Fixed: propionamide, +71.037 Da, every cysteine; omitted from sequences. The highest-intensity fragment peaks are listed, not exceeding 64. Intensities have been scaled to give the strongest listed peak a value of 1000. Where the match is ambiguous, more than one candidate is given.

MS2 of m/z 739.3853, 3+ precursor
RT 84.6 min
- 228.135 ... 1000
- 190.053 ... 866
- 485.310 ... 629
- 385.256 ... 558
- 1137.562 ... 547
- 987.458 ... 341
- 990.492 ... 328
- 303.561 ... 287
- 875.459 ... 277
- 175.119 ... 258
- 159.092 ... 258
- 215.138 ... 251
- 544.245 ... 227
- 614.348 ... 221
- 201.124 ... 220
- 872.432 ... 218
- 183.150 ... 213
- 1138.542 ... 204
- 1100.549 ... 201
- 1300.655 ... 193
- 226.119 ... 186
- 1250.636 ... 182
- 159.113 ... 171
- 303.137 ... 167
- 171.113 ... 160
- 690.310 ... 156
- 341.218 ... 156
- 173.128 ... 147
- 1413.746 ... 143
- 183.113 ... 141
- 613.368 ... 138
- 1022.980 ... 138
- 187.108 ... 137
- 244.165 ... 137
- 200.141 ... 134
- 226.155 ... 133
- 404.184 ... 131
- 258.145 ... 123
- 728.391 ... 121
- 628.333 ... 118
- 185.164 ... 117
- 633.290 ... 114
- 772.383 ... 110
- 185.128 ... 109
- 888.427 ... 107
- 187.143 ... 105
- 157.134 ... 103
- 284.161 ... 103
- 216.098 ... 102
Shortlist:
  [+42.0106]-M[+15.9949]ITSAAGIISLLDEEEPQLK	99%
Formula: C96H162N22O35S; Theoretical neutral mass: 2215.1294 Da; Mass error: +2.1 ppm; Explained intensity: 32%; Bonds covered: 12 of 19; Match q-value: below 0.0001; Protein: ATP-dependent 20 S proteasome activator (Q9TRB0); Location: 1-20; Organism: Bos taurus; Neutral mass: 2215.134 Da; Residues whose order the peaks leave open: S4-A6, S10-L11, P17-K20
Fragment ions:
- 228.135 ... 1000 "?"
- 190.053 ... 866 "b1"
- 485.310 ... 629 "y4"
- 385.256 ... 558 "?"
- 1137.562 ... 547 "?"
- 987.458 ... 341 "y8"
- 990.492 ... 328 "?"
- 303.561 ... 287 "?"
- 875.459 ... 277 "?"
- 175.119 ... 258 "?"
- 159.092 ... 258 "?"
- 215.138 ... 251 "?"
- 544.245 ... 227 "b5-18"
- 614.348 ... 221 "y5"
- 201.124 ... 220 "?"
- 872.432 ... 218 "y7"
- 183.150 ... 213 "?"
- 1138.542 ... 204 "?"
- 1100.549 ... 201 "y9"
- 1300.655 ... 193 "y11"
- 226.119 ... 186 "?"
- 1250.636 ... 182 "?"
- 159.113 ... 171 "?"
- 303.137 ... 167 "b2"
- 171.113 ... 160 "?"
- 690.310 ... 156 "b7"
- 341.218 ... 156 "?"
- 173.128 ... 147 "?"
- 1413.746 ... 143 "y12"
- 183.113 ... 141 "?"
- 613.368 ... 138 "?"
- 1022.980 ... 138 "?"
- 187.108 ... 137 "?"
- 244.165 ... 137 "?"
- 200.141 ... 134 "?"
- 226.155 ... 133 "?"
- 404.184 ... 131 "b3"
- 258.145 ... 123 "?"
- 728.391 ... 121 "?"
- 628.333 ... 118 "?"
- 185.164 ... 117 "?"
- 633.290 ... 114 "b6"
- 772.383 ... 110 "?"
- 185.128 ... 109 "?"
- 888.427 ... 107 "?"
- 187.143 ... 105 "?"
- 157.134 ... 103 "?"
- 284.161 ... 103 "?"
- 216.098 ... 102 "?"
Looks chimeric with: LNIFDFDIDPLR, charge 2, m/z 739.39; its peaks: 175.119 = y1, 228.135 = b2, 341.218 = b3, 385.256 = y3, 613.368 = y5, 728.391 = y6, 875.459 = y7, 990.492 = y8, 1137.562 = y9, 1250.636 = y10

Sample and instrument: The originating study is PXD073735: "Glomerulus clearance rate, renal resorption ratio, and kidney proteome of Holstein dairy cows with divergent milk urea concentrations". Organism of origin: Bos taurus. Recorded for this sample: strain: German Holstein; material: kidney cortex and medulla; medium: total mixed ration, 15% crude protein. Digestion was done with trypsin. The measurements were made on Q Exactive HF.